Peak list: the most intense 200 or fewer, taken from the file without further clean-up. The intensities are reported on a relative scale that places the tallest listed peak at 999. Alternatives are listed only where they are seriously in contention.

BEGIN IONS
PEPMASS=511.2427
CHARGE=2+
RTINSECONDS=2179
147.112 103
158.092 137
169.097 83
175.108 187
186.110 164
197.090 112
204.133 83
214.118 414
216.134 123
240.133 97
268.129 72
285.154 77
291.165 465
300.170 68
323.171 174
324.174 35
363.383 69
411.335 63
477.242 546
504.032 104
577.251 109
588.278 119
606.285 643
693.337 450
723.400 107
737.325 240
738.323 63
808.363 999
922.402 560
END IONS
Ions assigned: 147.11: y1 +K, 204.13: y2 +G, 291.17: y3 +S, 477.24: y4 +W, 606.29: y5 +E, 737.33: y6 +M, 808.36: y7 +A, 922.40: y8 +N, 214.12: b2 +VN, 285.15: b3 +A, 588.28: y5-18, 197.09: b2-17, 268.13: b3-17, 738.32: y6 M+1
Sequence: VNAMEWSGK 0.99
Modifications: none | Chemical formula: C44H68N12O14S | Monoisotopic mass: 1020.4699 Da | Explained intensity: 70% | Bonds covered: 8 of 8 | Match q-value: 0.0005 | Precursor neutral mass: 1020.471 Da | Cleavage: one end was not made by the enzyme | Order taken from the database: none

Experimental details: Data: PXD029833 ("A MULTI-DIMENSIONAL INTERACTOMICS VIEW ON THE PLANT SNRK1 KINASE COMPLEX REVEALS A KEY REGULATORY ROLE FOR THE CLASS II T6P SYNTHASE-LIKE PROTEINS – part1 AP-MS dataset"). The sample originates from Arabidopsis thaliana. The protein sample was treated with trypsin for digestion.